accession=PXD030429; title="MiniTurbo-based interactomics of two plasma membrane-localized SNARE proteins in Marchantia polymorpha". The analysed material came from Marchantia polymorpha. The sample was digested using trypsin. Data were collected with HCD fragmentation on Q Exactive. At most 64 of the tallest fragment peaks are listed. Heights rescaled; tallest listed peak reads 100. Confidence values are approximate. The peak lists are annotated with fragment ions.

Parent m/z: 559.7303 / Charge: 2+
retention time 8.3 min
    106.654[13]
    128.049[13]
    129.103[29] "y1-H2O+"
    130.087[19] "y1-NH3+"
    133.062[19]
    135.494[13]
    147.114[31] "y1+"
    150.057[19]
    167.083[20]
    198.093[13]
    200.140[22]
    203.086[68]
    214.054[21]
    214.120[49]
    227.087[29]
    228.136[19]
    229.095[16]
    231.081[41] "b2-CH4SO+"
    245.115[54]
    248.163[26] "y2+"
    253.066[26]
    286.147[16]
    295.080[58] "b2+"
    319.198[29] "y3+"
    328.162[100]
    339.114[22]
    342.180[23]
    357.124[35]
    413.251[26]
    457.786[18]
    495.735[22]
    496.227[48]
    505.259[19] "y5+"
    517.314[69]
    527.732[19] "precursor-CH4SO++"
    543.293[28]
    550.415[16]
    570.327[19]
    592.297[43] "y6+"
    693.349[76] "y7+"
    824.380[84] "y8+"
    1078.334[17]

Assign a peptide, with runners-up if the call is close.
M[Oxidation]M[Oxidation]MTSGEATK
Assignment confidence: confident, 99%

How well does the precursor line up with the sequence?
Theoretical m/z 559.7300; mass error +0.6 ppm.

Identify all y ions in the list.
y1, y2, y3, y5, y6, y7 and y8.

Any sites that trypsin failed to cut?
Missed sites: 0.